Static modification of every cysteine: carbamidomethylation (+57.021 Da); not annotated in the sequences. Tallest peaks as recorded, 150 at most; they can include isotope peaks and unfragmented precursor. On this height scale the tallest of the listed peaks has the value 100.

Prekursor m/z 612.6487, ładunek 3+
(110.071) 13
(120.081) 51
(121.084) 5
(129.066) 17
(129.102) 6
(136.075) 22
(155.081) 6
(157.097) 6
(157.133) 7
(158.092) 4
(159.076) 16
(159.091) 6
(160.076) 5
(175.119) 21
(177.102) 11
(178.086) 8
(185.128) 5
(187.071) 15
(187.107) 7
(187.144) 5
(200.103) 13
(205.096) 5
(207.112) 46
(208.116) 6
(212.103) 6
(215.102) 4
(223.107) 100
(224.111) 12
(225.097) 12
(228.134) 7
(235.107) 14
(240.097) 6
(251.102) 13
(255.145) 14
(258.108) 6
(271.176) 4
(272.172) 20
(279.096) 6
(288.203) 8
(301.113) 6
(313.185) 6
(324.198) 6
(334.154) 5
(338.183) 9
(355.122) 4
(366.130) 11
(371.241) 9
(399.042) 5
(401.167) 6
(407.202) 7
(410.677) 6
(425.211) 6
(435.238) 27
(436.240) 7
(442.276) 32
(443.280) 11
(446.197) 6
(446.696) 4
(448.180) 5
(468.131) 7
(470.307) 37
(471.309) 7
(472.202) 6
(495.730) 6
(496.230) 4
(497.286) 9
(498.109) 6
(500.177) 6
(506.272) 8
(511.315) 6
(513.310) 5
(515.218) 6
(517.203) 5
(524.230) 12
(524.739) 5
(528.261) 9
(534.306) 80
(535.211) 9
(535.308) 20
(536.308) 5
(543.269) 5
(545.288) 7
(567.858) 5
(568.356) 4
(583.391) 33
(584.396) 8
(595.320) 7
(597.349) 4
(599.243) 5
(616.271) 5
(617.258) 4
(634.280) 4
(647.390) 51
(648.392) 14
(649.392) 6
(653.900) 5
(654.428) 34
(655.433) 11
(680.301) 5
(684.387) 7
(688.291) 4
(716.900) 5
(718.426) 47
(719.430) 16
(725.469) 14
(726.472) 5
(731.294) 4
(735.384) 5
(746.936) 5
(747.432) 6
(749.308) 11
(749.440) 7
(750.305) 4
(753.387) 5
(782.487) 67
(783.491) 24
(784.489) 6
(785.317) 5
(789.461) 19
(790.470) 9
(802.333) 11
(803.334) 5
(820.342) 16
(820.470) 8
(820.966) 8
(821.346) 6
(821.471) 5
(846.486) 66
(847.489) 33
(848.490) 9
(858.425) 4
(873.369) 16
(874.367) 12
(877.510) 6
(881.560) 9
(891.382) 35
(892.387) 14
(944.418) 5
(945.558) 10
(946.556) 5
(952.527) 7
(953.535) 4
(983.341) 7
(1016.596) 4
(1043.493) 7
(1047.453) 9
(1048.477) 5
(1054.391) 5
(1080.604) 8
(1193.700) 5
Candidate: SFGQDVDAAVGAALVM[Oxidation]LR
Certainty: 0.99
PTMs: oxidation on M16 | Chemical formula: C79H130N22O26S | Calculated monoisotopic mass: 1834.9247 Da | Share of listed intensity explained: 59% | Backbone bonds with an ion: 14 of 17 | From protein: Sedoheptulokinase (SHPK, Q9UHJ6) | Location: 453-470 | Protein's organism: Homo sapiens | Measured neutral mass: 1834.924 Da
Labelled peaks: 534.306 (y4), 782.487 (y8-CH4SO), 846.486 (y8), 120.081 (imm F), 647.390 (y5), 718.426 (y6), 207.112 (a2), 470.307 (y4-CH4SO), 891.382 (b9), 654.428 (y6-CH4SO), 847.489 (y8 isotope), 583.391 (y5-CH4SO), 435.238 (y3), 783.491 (y8-CH4SO isotope), 175.119 (y1), 535.308 (y4 isotope), 789.461 (y7), 719.430 (y6 isotope), 873.369 (b9-H2O), 820.342 (b8), 235.107 (b2), 892.387 (b9 isotope), 648.392 (y5 isotope), 725.469 (y7-CH4SO), 200.103 (int(GAA)), 874.367 (b9-H2O isotope), 655.433 (y6-CH4SO isotope), 749.308 (b7), 802.333 (b8-H2O), 945.558 (y9), 848.490 (y8 2nd isotope), 881.560 (y9-CH4SO), 371.241 (y3-CH4SO), 535.211 (b5), 790.470 (y7 isotope), 288.203 (y2), 584.396 (y5-CH4SO isotope), 471.309 (y4-CH4SO isotope), 228.134 (int(AVG)), 436.240 (y3 isotope), 821.346 (b8 isotope), 258.108 (int(DAA)), 324.198 (y5 2+), 401.167 (int(DVDA)), 301.113 (int(GQD)), 313.185 (int(GAAL)), 649.392 (y5 2nd isotope), 784.489 (y8-CH4SO 2nd isotope), 208.116 (a2 isotope), 616.271 (b6-H2O), 946.556 (y9 isotope), 517.203 (b5-H2O), 536.308 (y4 2nd isotope), 448.180 (int(FGQD)), 121.084 (imm F isotope), 803.334 (b8-H2O isotope), 726.472 (y7-CH4SO isotope), 731.294 (b7-H2O), 634.280 (b6), 158.092 (y1-NH3), 750.305 (b7 isotope), 617.258 (b6-NH3), 271.176 (y2-NH3), 1016.596 (y10)

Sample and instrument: Species sampled: Homo sapiens. Fragmentation method: HCD.